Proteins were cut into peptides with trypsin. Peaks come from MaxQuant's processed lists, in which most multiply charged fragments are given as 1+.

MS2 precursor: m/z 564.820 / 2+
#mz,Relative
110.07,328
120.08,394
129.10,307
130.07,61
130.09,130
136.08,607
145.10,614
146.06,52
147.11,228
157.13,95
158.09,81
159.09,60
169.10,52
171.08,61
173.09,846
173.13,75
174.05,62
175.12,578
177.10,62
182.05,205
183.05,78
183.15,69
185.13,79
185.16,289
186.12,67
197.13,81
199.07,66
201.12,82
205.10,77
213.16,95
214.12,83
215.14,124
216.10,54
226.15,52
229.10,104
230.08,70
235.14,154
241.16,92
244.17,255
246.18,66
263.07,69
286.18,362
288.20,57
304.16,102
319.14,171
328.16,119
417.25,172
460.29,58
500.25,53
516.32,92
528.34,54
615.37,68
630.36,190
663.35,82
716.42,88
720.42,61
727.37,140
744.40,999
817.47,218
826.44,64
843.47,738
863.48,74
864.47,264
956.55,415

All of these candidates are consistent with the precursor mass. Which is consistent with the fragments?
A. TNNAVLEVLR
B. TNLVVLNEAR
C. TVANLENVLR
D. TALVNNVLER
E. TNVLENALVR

D

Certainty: 99%
Annotation: y6 at 744.40, b2 at 173.09, y7 at 843.47, a2 at 145.10, y1 at 175.12, y8 at 956.55, b3 at 286.18, internal LV-CO at 185.16, y5 at 630.36, y3 at 417.25, y6-NH3 at 727.37, internal VNN at 328.16, internal NN at 229.10, y2 at 304.16, internal AL-CO at 157.13, internal LV at 213.16, y4 at 516.32, internal VN at 214.12, y1-NH3 at 158.09, internal AL at 185.13, internal VN-CO at 186.12, y7-NH3 at 826.44